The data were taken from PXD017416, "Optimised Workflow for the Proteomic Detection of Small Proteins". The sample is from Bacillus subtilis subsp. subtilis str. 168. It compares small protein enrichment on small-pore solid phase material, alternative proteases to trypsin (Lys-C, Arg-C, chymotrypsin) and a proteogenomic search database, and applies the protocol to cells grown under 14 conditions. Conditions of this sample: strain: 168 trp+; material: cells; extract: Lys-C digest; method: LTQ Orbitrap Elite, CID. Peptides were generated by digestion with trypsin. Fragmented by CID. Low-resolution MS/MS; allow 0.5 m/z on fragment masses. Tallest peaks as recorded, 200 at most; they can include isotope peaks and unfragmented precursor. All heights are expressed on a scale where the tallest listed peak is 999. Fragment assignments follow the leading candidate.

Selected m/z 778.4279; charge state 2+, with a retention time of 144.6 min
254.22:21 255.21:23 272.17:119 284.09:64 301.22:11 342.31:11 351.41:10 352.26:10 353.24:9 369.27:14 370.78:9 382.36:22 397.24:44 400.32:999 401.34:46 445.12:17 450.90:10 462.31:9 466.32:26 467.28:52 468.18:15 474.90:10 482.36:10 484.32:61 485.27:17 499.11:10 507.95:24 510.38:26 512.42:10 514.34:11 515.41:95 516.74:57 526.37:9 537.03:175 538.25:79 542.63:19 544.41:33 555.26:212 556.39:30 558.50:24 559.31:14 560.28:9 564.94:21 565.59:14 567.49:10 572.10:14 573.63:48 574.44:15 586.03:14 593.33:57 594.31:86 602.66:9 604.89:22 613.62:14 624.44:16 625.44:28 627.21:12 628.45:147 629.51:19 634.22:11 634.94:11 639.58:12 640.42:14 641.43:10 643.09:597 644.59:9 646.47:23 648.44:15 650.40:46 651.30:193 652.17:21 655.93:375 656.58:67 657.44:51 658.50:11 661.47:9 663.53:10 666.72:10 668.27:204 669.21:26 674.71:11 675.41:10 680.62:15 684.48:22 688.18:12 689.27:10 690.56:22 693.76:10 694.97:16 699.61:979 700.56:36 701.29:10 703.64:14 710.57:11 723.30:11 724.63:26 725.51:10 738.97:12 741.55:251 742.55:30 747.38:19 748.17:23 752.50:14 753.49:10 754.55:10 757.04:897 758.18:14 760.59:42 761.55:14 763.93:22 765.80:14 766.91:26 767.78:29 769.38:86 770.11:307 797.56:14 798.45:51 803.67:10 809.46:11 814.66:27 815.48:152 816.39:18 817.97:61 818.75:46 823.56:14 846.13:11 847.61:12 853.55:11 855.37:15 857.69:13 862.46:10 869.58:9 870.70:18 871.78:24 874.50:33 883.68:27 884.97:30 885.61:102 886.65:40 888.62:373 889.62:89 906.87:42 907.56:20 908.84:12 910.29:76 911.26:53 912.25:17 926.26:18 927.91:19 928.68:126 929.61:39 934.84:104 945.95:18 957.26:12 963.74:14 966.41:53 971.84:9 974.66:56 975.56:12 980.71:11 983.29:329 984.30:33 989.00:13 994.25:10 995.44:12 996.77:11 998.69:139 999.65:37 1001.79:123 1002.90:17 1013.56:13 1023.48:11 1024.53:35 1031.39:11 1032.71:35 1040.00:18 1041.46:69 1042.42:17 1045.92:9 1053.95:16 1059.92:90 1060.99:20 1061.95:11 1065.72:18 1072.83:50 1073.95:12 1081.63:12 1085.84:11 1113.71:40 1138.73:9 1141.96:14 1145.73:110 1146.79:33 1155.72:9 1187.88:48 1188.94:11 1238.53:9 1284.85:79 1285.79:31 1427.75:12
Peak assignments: y3 at 400.32; y4 at 515.41; y5 at 628.45; y6 at 741.55; y7 at 888.62; y8 at 1001.79; y9 at 1072.83; y9++ at 537.03; y10 at 1187.88; y10++ at 594.31; y11 at 1284.85; y11++ at 643.09; y12++ at 699.61; b2 at 272.17; b4 at 484.32; b5 at 555.26; b6 at 668.27; b7 at 815.48; b8 at 928.68; y3-H2O at 382.36; b2-H2O at 254.22; b4-H2O at 466.32; b6-H2O at 650.40; precursor-H2O++ at 769.38; y3 13C at 401.34; b4 13C at 485.27; b5 13C at 556.39; y5 13C at 629.51; b6 13C at 669.21; y6 13C at 742.55; b7 13C at 816.39; y7 13C at 889.62; b8 13C at 929.61; y8 13C at 1002.90; y9 13C at 1073.95; y10 13C at 1188.94; y11 13C at 1285.79
Peptide call: [+43.0058]-DLPDALFIIDPRK (confidence 70%)
Measured neutral mass: 1554.841 Da